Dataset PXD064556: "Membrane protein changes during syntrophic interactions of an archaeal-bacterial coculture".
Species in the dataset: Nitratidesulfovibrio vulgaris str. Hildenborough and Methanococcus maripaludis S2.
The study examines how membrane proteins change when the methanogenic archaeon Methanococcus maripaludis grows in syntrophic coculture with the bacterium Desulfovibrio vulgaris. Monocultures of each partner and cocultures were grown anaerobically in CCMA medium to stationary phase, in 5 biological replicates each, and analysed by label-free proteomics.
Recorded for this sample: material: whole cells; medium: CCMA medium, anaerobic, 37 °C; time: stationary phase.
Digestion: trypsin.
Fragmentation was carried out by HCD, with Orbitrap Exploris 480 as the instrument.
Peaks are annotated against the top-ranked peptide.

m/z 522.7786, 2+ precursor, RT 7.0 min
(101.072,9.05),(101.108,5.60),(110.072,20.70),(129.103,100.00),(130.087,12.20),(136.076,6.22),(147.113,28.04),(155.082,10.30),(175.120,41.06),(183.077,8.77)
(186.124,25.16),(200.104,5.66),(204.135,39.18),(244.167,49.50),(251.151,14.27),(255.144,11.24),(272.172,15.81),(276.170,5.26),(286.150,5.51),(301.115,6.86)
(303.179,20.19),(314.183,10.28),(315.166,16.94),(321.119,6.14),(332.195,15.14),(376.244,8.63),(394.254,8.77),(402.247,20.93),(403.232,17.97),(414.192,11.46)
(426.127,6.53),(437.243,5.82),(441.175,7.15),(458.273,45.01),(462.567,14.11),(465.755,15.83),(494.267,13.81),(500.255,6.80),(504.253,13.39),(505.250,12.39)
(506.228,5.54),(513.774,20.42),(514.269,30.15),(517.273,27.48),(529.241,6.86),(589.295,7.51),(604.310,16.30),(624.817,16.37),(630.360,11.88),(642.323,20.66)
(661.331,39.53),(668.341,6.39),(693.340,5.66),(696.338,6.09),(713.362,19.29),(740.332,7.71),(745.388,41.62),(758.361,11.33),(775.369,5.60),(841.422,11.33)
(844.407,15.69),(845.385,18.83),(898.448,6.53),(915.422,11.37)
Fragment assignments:
  147.113 y1
  204.135 y2
  332.195 y3
  403.232 y4
  630.360 y6
  745.388 y7
  437.243 y8++
  465.755 y9++
  494.267 y10++
  529.241 b6
  642.323 b7
  713.362 b8
  841.422 b9
  898.448 b10
  129.103 y1-H2O
  130.087 y1-NH3
  186.124 y2-H2O
  314.183 y3-H2O
  315.166 y3-NH3
  696.338 b8-NH3
  513.774 p-H2O++
  514.269 p-NH3++
  101.072 imm(Q)
  101.108 imm(K)
Candidates, best first:
1. GGGKDNLAQGK	high
Modified residues: none
Calculated monoisotopic mass: 1043.5360 Da
Share of listed intensity explained: 46%
Organism: Methanococcus maripaludis
Residues whose order the peaks leave open: none